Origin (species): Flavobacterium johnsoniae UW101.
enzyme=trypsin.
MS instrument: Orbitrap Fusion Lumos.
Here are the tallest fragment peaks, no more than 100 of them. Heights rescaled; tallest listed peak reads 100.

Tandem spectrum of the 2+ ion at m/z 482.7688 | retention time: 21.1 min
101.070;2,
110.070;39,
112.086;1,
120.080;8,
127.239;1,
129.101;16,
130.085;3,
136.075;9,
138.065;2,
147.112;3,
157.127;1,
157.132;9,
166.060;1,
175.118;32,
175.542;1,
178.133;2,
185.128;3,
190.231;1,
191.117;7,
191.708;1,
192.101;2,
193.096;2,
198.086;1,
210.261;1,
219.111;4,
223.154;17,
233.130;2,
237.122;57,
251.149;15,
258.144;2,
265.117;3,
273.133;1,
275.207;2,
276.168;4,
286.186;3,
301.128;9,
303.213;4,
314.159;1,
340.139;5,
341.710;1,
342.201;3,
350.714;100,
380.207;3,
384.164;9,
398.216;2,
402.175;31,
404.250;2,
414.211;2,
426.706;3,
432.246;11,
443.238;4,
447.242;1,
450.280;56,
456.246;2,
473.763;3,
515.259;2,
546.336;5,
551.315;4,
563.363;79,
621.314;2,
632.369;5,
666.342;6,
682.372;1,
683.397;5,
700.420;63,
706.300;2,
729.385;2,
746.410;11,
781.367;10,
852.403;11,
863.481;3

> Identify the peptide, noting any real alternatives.
TYHIFKR, near certain

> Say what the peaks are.
y1 at 175.118 | y2 at 303.213 | y3 at 450.280 | y4 at 563.363 | y5 at 700.420 | y5 2+ at 350.714 | y6 at 863.481 | y6 2+ at 432.246 | b2 at 265.117 | b3 at 402.175 | b4 at 515.259 | y2-NH3 at 286.186 | y4-NH3 at 546.336 | y5-NH3 at 683.397 | y5-NH3 2+ at 342.201 | b3-H2O at 384.164 | a2 at 237.122 | parent-H2O 2+ at 473.763 | HI-CO internal at 223.154 | HI internal at 251.149 | YH-CO internal at 273.133 | FK internal at 276.168 | YH internal at 301.128 | HIF internal at 398.216 | YHI internal at 414.211 | Imm-H at 110.070 | Imm-R-NH3 at 112.086 | Imm-F at 120.080 | Imm-Y at 136.075
Probably mixed in: LADDFKEK [z=2] - y1 at 147.112 | b2 at 185.128 | y3 at 404.250 | y4 at 551.315 | y5 at 666.342 | y6 at 781.367 | y7 at 852.403